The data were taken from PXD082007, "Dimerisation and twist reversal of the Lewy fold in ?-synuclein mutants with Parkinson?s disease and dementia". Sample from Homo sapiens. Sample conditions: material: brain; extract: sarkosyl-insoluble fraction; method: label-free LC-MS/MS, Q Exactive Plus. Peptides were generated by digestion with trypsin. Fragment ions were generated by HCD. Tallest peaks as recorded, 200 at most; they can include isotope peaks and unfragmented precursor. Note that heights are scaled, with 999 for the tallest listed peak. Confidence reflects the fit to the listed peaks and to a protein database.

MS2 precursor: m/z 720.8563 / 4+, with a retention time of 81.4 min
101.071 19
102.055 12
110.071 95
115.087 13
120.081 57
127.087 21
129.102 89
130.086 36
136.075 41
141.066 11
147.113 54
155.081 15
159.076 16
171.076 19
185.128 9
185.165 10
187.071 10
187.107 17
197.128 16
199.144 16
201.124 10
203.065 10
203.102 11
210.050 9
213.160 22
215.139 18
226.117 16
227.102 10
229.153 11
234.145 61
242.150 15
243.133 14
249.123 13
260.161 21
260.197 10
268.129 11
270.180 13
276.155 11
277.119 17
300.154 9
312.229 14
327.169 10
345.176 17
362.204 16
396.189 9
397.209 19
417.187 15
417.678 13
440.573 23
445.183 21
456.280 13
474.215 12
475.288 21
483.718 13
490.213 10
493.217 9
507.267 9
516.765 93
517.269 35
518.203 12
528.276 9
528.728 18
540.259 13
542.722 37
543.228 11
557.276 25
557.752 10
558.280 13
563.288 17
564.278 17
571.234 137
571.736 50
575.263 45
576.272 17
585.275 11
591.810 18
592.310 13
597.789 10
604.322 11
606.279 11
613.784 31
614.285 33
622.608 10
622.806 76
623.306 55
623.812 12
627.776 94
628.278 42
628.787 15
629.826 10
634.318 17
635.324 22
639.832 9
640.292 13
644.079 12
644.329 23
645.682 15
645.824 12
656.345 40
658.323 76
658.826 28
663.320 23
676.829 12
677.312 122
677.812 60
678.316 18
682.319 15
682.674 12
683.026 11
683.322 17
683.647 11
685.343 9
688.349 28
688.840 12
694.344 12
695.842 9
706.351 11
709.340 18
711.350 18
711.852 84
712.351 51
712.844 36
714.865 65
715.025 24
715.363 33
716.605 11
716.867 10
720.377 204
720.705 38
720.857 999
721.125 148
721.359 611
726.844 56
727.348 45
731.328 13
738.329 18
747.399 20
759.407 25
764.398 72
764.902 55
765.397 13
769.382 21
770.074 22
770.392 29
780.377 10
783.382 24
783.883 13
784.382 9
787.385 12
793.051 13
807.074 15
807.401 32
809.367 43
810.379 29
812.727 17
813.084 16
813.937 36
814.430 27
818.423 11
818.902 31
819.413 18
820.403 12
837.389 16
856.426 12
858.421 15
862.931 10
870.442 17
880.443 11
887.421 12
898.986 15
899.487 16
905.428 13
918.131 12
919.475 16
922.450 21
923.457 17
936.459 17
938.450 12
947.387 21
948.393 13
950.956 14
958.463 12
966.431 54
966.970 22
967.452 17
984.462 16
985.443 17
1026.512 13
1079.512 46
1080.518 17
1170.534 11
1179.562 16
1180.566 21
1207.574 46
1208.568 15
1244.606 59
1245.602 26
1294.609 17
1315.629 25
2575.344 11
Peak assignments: 101.071 [imm. Q], 102.055 [imm. E], 110.071 [imm. H], 129.102 [y1-H2O], 130.086 [y1-NH3], 136.075 [imm. Y], 141.066 [internal SA-H2O], 147.113 [y1], 159.076 [internal SA], 185.128 [internal IA], 185.165 [internal LV-CO], 199.144 [internal VV], 213.160 [internal LV], 260.197 [y2], 270.180 [internal GLV], 312.229 [internal LVV], 397.209 [internal IAPD], 417.187 [a4], 445.183 [b4], 516.765 [y9++], 517.269 [y9++ isotope], 542.722 [b10++], 543.228 [b10++ isotope], 571.234 [b11++], 571.736 [b11++ isotope], 614.285 [y11-NH3++], 622.806 [y11++], 623.306 [y11++ isotope], 623.812 [y11++ 2nd isotope], 627.776 [b12++], 628.278 [b12++ isotope], 644.079 [y24++++], 644.329 [y24++++ isotope], 658.323 [y12++], 658.826 [y12++ isotope], 677.312 [b13++], 677.812 [b13++ isotope], 678.316 [b13++ 2nd isotope], 688.349 [y19+++], 706.351 [y13-NH3++], 714.865 [y13++], 715.363 [y13++ isotope], 716.605 [p-NH3++++], 720.857 [p++++], 726.844 [b14++], 727.348 [b14++ isotope], 747.399 [y6], 764.398 [y14++], 764.902 [y14++ isotope], 765.397 [y14++ 2nd isotope], 770.074 [y22+++], 783.382 [b15++], 783.883 [b15++ isotope], 784.382 [b15++ 2nd isotope], 813.937 [y15++], 818.902 [b16++], 858.421 [y24+++], 898.986 [y17++], 899.487 [y17++ isotope], 947.387 [b9], 948.393 [b9 isotope], 966.970 [b19-NH3++], 1244.606 [y11], 1245.602 [y11 isotope], 1315.629 [y12]
Matches:
  SGYHQSASEHGLVVIAPDTSPRGC[Carbamidomethyl]NIK (very high, 99%)
Molecular formula: C122H194N38O41S; Explained intensity: 50%; Cleavages seen: 16 of 26; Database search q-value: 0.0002; Precursor neutral mass: 2879.396 Da